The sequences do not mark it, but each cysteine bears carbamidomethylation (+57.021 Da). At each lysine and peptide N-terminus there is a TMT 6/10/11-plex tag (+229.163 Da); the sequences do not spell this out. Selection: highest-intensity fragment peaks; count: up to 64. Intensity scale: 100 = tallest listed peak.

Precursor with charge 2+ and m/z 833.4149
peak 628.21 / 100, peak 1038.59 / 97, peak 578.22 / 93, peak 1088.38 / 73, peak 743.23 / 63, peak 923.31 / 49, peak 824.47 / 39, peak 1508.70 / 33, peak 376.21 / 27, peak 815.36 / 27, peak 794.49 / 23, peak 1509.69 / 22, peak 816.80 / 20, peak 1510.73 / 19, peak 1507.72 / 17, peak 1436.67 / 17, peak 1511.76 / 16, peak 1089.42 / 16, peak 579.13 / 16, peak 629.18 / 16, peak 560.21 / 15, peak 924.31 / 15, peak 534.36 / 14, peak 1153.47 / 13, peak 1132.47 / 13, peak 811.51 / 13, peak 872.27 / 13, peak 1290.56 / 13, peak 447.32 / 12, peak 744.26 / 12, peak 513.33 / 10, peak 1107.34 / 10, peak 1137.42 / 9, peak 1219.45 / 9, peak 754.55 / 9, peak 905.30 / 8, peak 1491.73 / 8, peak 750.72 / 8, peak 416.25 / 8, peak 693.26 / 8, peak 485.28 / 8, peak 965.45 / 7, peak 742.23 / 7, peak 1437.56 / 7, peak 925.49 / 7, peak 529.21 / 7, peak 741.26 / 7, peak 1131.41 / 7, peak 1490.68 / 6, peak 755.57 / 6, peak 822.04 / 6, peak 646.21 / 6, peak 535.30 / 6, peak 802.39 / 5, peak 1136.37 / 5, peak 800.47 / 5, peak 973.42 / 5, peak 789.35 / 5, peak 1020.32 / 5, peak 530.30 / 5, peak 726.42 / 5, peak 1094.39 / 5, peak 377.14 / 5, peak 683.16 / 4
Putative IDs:
* PWDDETDMAK (confidence 99%)
Modifications: only the fixed ones | Theoretical neutral mass: 1664.8122 Da | Mass error: +1.8 ppm | Matched intensity: 67% | Bonds covered: 8 of 9 | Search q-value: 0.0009 | Protein's organism: Homo sapiens | Observed mass: 1664.815 Da | Residues the ladder does not order: P1-W2
Matched peaks: b3 628.21; y7 1038.59; y3 578.22; b7 1088.38; b4 743.23; y6 923.31; precursor-H2O^2 824.47; y1 376.21; y5 794.49; b7 M+1 1089.42; y3 M+1 579.13; b3 M+1 629.18; y3-H2O 560.21; y6 M+1 924.31; y8 1153.47; b5 872.27; b9 1290.56; y2 447.32; b4 M+1 744.26; b2 513.33; b8 1219.45; y6-H2O 905.30; y4 693.26; a2 485.28; y8-NH3 1136.37; b6 973.42; y7-H2O 1020.32; y1 M+1 377.14

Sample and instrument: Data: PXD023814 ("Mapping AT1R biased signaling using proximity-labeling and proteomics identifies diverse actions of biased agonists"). Sample source (organism): Homo sapiens. Recorded for this sample: material: cells (streptavidin-enriched proximity-labeled proteins); genotype: doxycycline-inducible AT1R-APEX overexpression; extract: biotin-streptavidin enrichment; method: TMT multiplexed labeling, Orbitrap. Proteolysis: trypsin. Fragmented using CID. Fragments were measured at unit resolution, so match them within 0.5 m/z.